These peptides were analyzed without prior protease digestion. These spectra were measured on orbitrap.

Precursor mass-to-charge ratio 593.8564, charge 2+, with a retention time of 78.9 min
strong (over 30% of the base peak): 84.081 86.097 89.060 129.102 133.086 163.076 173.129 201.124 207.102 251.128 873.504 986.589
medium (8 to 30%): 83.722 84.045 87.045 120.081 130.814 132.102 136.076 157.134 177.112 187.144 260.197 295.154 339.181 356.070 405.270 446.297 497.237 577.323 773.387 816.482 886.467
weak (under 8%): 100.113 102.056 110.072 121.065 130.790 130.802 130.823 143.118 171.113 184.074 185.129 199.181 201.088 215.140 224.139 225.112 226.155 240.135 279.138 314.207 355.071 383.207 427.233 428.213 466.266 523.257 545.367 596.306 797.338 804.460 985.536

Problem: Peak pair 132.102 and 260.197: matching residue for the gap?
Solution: Delta = 128.095; match: lysine (K) (residue mass 128.095).

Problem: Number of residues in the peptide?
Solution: The peptide has 12 residues.

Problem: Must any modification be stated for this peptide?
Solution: No, nothing to report.

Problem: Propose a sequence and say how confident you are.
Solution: {"SLLGGDVVSVKL": "99%"}

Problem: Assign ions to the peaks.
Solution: 84.081 is imm K-NH3; 86.097 is imm L/I; 132.102 is y1; 173.129 is a2; 201.124 is b2; 260.197 is y2; 314.207 is b3; 446.297 is y4; 545.367 is y5; 816.482 is y8; 873.504 is y9; 986.589 is y10

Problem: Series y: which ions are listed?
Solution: y1, y2, y4, y5, y8, y9 and y10.